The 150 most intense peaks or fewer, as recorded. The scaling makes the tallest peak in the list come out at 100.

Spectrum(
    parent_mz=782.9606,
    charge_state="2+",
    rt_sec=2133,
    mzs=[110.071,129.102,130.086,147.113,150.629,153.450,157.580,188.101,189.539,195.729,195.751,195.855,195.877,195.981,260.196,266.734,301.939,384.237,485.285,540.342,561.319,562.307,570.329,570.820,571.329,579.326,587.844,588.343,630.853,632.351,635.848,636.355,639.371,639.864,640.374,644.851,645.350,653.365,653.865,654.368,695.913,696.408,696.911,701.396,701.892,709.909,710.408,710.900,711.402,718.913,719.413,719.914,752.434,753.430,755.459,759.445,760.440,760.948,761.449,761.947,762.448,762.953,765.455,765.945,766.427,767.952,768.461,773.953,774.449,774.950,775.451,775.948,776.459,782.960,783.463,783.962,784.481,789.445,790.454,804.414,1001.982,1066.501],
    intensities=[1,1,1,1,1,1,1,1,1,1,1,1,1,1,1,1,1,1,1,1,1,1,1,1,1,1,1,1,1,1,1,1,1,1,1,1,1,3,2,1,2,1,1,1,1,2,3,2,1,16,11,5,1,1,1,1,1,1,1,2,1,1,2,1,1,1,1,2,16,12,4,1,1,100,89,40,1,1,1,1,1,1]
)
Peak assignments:
| m/z | ion |
|---|---|
| 147.113 | y1 |
| 260.196 | y2 |
| 579.326 | y5 |
| 789.445 | y7 |
| 384.237 | b3 |
| 540.342 | b4 |
| 587.844 | b10++ |
| 653.365 | b11++ |
| 709.909 | b12++ |
| 129.102 | y1-H2O |
| 130.086 | y1-NH3 |
| 759.445 | b6-NH3 |
| 485.285 | b8-NH3++ |
| 644.851 | b11-NH3++ |
| 701.396 | b12-NH3++ |
| 773.953 | p-H2O++ |
| 774.449 | p-NH3++ |
| 782.960 | p++ |
| 110.071 | Imm-H |
| 588.343 | b10++ 13C |
| 645.350 | b11-NH3++ 13C |
| 653.865 | b11++ 13C |
| 654.368 | b11++ 13C2 |
| 701.892 | b12-NH3++ 13C |
| 710.408 | b12++ 13C |
| 774.950 | p-NH3++ 13C |
| 775.451 | p-NH3++ 13C2 |
| 775.948 | p-NH3++ 13C3 |
| 783.463 | p++ 13C |
| 783.962 | p++ 13C2 |
| 790.454 | y7 13C |
Assignment: NLRRVHPISTMIK - confident
Mods: none
Molecular formula: C68H121N23O17S
Theoretical neutral mass: 1563.9032 Da
Mass error: +2.2 ppm
Explained intensity: 82%
Bond coverage: 7 of 12
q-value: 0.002
Observed mass: 1563.907 Da
Residues the ladder does not order: N1-R3, V5-H6, P7-I8, S9-T10

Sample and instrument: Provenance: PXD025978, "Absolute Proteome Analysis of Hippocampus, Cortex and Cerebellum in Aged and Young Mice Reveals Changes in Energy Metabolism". The sample was obtained from Mus musculus. Sample details: strain: C57BL/10J; extract: SDS lysate, MED FASP LysC and trypsin digest. Cleaved with trypsin. Instrument: Q Exactive HF; fragmentation: HCD.